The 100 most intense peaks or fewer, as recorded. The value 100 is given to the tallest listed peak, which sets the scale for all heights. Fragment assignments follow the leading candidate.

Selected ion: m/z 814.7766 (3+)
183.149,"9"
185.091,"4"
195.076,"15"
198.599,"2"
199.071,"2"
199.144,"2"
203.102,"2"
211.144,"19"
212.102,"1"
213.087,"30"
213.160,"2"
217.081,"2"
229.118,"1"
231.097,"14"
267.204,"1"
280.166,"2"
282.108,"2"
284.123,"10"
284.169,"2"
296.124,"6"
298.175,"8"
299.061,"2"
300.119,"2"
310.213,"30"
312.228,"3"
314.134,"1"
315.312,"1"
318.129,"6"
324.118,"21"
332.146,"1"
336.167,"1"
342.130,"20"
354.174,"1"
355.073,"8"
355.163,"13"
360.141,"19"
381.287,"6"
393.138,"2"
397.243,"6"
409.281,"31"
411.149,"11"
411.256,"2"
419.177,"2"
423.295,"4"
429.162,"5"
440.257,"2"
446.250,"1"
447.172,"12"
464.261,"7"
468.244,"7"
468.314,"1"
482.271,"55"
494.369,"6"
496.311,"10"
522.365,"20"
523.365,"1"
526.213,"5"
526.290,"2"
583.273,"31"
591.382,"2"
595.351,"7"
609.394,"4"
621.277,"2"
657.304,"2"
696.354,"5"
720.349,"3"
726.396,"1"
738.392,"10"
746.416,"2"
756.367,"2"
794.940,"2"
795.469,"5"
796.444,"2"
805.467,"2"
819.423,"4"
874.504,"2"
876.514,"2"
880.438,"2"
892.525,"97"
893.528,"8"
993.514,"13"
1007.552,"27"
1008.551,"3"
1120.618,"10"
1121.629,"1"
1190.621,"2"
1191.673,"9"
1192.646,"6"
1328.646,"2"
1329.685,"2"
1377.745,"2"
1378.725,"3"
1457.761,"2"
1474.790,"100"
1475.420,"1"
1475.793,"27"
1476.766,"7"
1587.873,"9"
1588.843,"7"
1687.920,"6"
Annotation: y(14) 1474.790, y(8) 892.525, y(4) 482.271, internal PLVV 409.281, internal PGEAID 583.273, internal PLV 310.213, b(2)-H2O 213.087, y(14) isotope 1475.793, y(9) 1007.552, b(3)-H2O 342.130, internal PLVVL 522.365, b(3) 360.141, internal PL 211.144, b(2) 231.097, internal PGEA 355.163, b(4) 447.172, internal PGE 284.123, y(11) 1191.673, y(15) 1587.873, internal PL-CO 183.149, internal SPL 298.175, y(8) isotope 893.528, y(4)-H2O 464.261, y(5) 595.351, internal PGEAI 468.244, internal SPLV 397.243, internal TES 318.129, internal ESP-H2O 296.124, b(5)-H2O 526.213, b(4)-H2O 429.162, y(7) 795.469, internal SP 185.091, internal LVV 312.228, y(9) isotope 1008.551, y(2) 284.169, internal DPS 300.119, y(8)-H2O 874.504, b(6) 657.304, a(2) 203.102, internal ES-H2O 199.071, internal VV 199.144, y(14)-NH3 1457.761, internal SPL-H2O 280.166, internal DPS-H2O 282.108, y(13) 1377.745, internal ES 217.081, a(4) 419.177, internal LV 213.160, a(3) 332.146, internal ESP 314.134, internal PTH 336.167, internal ID 229.118, internal PLVVL isotope 523.365
Call: [+42.0106]-STESPLVVLPGEAIDPSLIPTHK
Reliability: 99%
Other possibilities: -
Formula: C110H180N26O36
Calculated monoisotopic mass: 2441.3054 Da
Intensity explained: 77%
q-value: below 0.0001
From protein: Ribosomal RNA-processing protein 40 (SMACR_01369, A0A8S8ZQW7)
Protein positions: 2-24
Organism: Sordaria macrospora
Measured neutral mass: 2441.308 Da
Residues the ladder does not order: S1-T2, P5-L6, G11-E12, A13-I14, S17-L18, P20-T21, H22-K23

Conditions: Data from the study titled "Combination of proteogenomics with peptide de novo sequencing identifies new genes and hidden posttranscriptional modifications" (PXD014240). In terms of species, the sample is from Sordaria macrospora. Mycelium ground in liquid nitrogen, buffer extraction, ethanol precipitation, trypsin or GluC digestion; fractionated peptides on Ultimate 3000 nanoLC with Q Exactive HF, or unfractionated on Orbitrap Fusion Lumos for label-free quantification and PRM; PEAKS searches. Sample conditions: strain: R19027 (wild type); genotype: wild type; genome: PRJNA391581; material: mycelium; time: 7 days; medium: BMM liquid medium; method: trypsin digestion, pH 8. Proteins were proteolysed with trypsin.